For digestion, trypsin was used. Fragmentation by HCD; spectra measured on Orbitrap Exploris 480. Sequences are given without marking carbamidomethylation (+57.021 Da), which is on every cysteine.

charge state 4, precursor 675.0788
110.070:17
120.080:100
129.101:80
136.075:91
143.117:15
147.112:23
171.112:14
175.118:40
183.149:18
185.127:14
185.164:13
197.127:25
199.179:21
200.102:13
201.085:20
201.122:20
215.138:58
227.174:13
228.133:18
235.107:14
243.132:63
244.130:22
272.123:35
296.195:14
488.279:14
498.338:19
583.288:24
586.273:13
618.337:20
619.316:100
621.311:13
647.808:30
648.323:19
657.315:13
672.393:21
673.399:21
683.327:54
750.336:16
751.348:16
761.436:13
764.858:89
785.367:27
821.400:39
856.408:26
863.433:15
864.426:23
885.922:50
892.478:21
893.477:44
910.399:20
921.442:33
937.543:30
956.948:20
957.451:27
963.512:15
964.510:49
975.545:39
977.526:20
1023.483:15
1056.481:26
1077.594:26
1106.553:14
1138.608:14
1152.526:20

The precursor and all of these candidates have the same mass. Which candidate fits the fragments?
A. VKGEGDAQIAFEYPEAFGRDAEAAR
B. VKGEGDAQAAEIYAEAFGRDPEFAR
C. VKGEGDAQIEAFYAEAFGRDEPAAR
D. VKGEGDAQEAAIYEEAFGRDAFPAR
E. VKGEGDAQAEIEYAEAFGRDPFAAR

(B)
Compare the matched b and y ions: 6 for A, 15 for B, 5 for C, 9 for D and 7 for E.

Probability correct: 0.99
Peak identities: immonium F (120.08); immonium Y (136.08); y1 (175.12); internal-AQ (200.10); internal-AE (201.09); internal-EI-CO (215.14); internal-YA (235.11); internal-EI (243.13); internal-AAE (272.12); y10^2 (583.29); b6 (586.27); y5 (619.32); y11^2 (647.81); b7 (657.32); y12^2 (683.33); y13^2 (764.86); b8 (785.37); y14^2 (821.40); b9 (856.41); y15^2 (885.92); y16^2 (921.44); y17^2 (956.95); y17^2 13C (957.45); b11 (1056.48)